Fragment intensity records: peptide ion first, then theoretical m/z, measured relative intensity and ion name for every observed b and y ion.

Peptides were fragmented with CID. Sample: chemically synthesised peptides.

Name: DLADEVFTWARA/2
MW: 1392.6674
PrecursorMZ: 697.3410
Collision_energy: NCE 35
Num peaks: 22
229.118 2 b(2)
246.156 2 y(2)
300.155 2 b(3)
317.193 5 y(3)
415.182 2 b(4)
503.272 8 y(4)
544.225 6 b(5)
547.767 1 y(9)^2
583.285 3 y(10)^2
604.320 15 y(5)
639.828 6 y(11)^2
643.293 30 b(6)
652.817 100 b(11)^2
751.389 17 y(6)
790.362 8 b(7)
850.457 5 y(7)
891.409 7 b(8)
979.500 2 y(8)
1077.489 5 b(9)
1094.526 3 y(9)
1148.526 4 b(10)
1165.564 3 y(10)

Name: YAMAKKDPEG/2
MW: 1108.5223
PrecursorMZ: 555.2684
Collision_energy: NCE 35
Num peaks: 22
205.082 2 y(2)
235.108 19 b(2)
273.132 1 y(5)^2
302.135 70 y(3)
337.179 2 y(6)^2
366.148 12 b(3)
372.698 4 y(7)^2
417.162 6 y(4)
437.185 9 b(4)
438.218 79 y(8)^2
453.231 3 b(8)^2
473.737 37 y(9)^2
517.752 40 b(9)^2
545.257 22 y(5)
565.280 4 b(5)
673.352 25 y(6)
693.375 8 b(6)
744.389 32 y(7)
808.402 100 b(7)
875.429 28 y(8)
905.455 1 b(8)
946.466 4 y(9)

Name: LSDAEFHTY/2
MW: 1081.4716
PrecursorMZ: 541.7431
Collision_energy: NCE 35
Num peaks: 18
182.081 3 y(1)
201.123 22 b(2)
283.129 7 y(2)
316.150 13 b(3)
387.187 12 b(4)
420.188 15 y(3)
441.685 6 y(7)^2
451.206 7 b(8)^2
485.201 3 y(8)^2
516.230 17 b(5)
567.256 36 y(4)
663.298 6 b(6)
696.299 33 y(5)
767.336 25 y(6)
800.357 10 b(7)
882.363 100 y(7)
901.405 8 b(8)
969.395 28 y(8)

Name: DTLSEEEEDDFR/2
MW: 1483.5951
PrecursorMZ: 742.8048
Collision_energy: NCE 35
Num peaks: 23
217.082 2 b(2)
322.187 27 y(2)
330.166 7 b(3)
417.198 13 b(4)
437.214 13 y(3)
534.709 3 y(8)^2
546.241 9 b(5)
552.241 35 y(4)
578.225 5 y(9)^2
634.768 65 y(10)^2
675.283 26 b(6)
681.284 50 y(5)
685.291 6 y(11)^2
804.326 19 b(7)
810.326 65 y(6)
933.368 19 b(8)
939.369 93 y(7)
1048.395 12 b(9)
1068.412 59 y(8)
1155.444 100 y(9)
1163.422 20 b(10)
1268.528 10 y(10)
1310.491 11 b(11)

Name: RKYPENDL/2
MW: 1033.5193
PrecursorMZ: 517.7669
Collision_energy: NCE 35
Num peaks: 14
247.129 4 y(2)
285.203 5 b(2)
337.685 4 b(5)^2
361.172 4 y(3)
394.706 8 b(6)^2
439.716 2 y(7)^2
448.267 31 b(3)
452.220 100 b(7)^2
490.214 4 y(4)
545.319 2 b(4)
587.267 28 y(5)
674.362 17 b(5)
750.330 5 y(6)
788.405 5 b(6)